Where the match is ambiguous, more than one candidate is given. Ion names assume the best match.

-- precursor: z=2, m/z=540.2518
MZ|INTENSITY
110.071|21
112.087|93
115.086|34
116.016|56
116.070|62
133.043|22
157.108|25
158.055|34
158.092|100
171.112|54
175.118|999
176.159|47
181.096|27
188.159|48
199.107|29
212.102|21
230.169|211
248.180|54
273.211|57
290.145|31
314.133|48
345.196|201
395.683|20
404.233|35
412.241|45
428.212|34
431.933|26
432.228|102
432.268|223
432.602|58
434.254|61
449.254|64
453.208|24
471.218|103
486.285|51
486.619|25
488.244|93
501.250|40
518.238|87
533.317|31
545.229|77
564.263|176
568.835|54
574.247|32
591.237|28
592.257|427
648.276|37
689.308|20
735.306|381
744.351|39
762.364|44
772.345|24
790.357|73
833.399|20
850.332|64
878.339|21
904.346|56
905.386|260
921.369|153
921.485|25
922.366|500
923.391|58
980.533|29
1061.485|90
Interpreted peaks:
y1 175.118
y2 290.145
y4 488.244
y5 648.276
y6 735.306
b1 345.196
b2 432.228
b3 592.257
b4 689.308
b5 790.357
b6 905.386
y1-H2O 157.108
y1-NH3 158.092
y4-NH3 471.218
b3-H2O 574.247
b5-H2O 772.345
a2 404.233
a3 564.263
a5 762.364
int. PT-CO 171.112
int. PT-H2O 181.096
int. PT 199.107
int. PTD 314.133
imm(R-NH3) 112.087
imm(C(cam)) 133.043
cleaved tag 230.169
Proposed peptides: {"[+229.1629]-DSC[+57.0215]PTDR": "99%"}
Modified residues: a TMT 6/10/11-plex tag on the N-terminus and carbamidomethylation on C3
Elemental formula: C39[13C]4H71N12[15N]O17S
Calculated mass: 1078.4916 Da
Mass error: -2.4 ppm
Share of listed intensity explained: 60%
Source protein: Uncharacterized protein (NEMVEDRAFT_v1g238064, A7RGF1)
Protein positions: 375-381
Protein's organism: Nematostella vectensis
Measured neutral mass: 1078.489 Da
Order not shown by the fragments: none

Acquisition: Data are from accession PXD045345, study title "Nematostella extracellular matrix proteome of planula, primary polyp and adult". The biological material was derived from Nematostella vectensis. Sample conditions: material: decellularized mesoglea (extracellular matrix). Enzyme used for proteolysis: trypsin. The mass spectrometer was Q Exactive.